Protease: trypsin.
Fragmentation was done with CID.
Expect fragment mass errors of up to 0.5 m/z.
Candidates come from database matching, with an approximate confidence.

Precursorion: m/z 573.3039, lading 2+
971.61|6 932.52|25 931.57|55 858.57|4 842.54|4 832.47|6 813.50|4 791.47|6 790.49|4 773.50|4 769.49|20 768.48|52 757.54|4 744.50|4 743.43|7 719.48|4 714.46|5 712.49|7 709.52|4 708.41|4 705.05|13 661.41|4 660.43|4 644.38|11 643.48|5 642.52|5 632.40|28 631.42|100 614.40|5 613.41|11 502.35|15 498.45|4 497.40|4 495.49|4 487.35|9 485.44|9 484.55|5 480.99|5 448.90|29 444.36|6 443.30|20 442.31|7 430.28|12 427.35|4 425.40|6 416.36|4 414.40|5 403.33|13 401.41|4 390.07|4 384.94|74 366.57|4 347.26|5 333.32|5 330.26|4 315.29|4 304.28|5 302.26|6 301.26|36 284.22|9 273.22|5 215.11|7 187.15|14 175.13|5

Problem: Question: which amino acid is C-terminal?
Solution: Arginine (R).

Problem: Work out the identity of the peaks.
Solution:
175.13  y(1)
187.15  a(2)
215.11  b(2)
304.28  y(2)
384.94  y(6)^2
403.33  y(3)
487.35  a(4)
497.40  b(4)-18
502.35  y(4)
613.41  y(5)-18
631.42  y(5)
632.40  y(5) iso1
644.38  b(5)
743.43  b(6)
744.50  b(6) iso1
768.48  y(6)
769.49  y(6) iso1
842.54  b(7)
931.57  y(7)
932.52  y(7) iso1
971.61  b(8)

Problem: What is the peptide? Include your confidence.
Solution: TIYHEVVER
Certainty: 99%
Other possibilities: none in contention

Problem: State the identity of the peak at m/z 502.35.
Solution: m/z 502.35: y(4), the last 4 residues (VVER), charge 1+.

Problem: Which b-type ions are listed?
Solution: b2, b5, b6, b7 and b8.